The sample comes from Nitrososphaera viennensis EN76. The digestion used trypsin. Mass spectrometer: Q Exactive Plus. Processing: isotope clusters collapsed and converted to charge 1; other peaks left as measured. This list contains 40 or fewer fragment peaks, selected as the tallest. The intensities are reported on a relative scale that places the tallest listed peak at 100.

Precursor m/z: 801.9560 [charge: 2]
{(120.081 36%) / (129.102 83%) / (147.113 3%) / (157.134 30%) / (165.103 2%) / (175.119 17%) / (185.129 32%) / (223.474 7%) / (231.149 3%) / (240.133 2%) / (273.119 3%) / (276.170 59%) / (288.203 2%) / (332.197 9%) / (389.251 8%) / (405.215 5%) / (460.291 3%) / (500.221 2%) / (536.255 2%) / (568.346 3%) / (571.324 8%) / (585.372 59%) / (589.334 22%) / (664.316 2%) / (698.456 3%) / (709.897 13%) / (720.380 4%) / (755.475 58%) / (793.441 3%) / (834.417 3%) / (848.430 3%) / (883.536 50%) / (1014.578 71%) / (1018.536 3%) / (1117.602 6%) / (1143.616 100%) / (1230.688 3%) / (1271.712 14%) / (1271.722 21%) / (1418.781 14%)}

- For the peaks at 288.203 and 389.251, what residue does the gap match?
  Spacing 101.048 -> threonine (T), residue mass 101.048.

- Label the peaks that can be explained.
  y10 at 1143.616; y9 at 1014.578; y5 at 585.372; internal FK at 276.170; y7 at 755.475; y8 at 883.536; immonium F at 120.081; b2 at 185.129; a2 at 157.134; b5 at 589.334; y1 at 175.119; y12 at 1418.781; y11 at 1271.712; y12++ at 709.897; b3 at 332.197; y3 at 389.251; b5-H2O at 571.324; internal FKE at 405.215; b6 at 720.380; y6 at 698.456; b9 at 1018.536; b7 at 848.430; y5-NH3 at 568.346; b4 at 460.291; parent-NH3++ at 793.441; y2 at 288.203; internal FKEM at 536.255

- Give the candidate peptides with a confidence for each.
  AIFKEMQGLPVTIR [firm]

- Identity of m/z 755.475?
  What appears at m/z 755.475 is y7, namely the last 7 residues (GLPVTIR), charge 1+.

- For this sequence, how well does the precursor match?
  Theoretical m/z 801.9554; mass error +0.7 ppm.

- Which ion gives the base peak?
  m/z: 1143.616 | Ion: y10 | Description: the last 10 residues (EMQGLPVTIR), charge 1+